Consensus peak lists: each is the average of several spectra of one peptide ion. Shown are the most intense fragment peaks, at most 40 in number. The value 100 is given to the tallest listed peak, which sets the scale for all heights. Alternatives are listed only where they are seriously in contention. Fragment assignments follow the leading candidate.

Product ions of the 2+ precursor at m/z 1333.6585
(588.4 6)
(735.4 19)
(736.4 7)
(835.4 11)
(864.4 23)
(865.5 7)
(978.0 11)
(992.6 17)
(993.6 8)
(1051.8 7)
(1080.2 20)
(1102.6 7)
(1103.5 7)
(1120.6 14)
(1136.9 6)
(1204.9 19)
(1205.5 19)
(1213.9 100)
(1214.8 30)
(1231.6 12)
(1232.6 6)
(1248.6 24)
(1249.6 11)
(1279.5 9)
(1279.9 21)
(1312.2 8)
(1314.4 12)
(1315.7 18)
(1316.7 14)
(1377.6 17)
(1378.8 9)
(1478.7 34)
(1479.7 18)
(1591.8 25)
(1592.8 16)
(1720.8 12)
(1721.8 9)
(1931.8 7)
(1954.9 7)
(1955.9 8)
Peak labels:
588.4  y5
735.4  y6
736.4  y6 iso1
864.4  y7
865.5  y7 iso1
978.0  y16(2+)
992.6  y8
993.6  y8 iso1
1051.8  y17(2+)
1080.2  y18(2+)
1102.6  y9-18
1103.5  y9-17
1120.6  y9
1136.9  y19(2+)
1213.9  y21(2+)
1231.6  y10-17
1232.6  y10-17 iso1
1248.6  y10
1249.6  y10 iso1
1377.6  y11
1478.7  y12
1479.7  y12 iso1
1591.8  y13
1592.8  y13 iso1
1720.8  y14
1721.8  y14 iso1
1931.8  b17
1954.9  y16
1955.9  y16 iso1
ID: Q[-17.0265]EPGLGFSFELTEQQKEFQTIAR
Certainty: near certain, 99%
Elemental formula: C120H180N30O39; Intensity explained: 73%; Species: Rattus norvegicus

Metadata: Sample organism: Rattus norvegicus. Fragmentation by CID. Fragment tolerance: 0.5 m/z.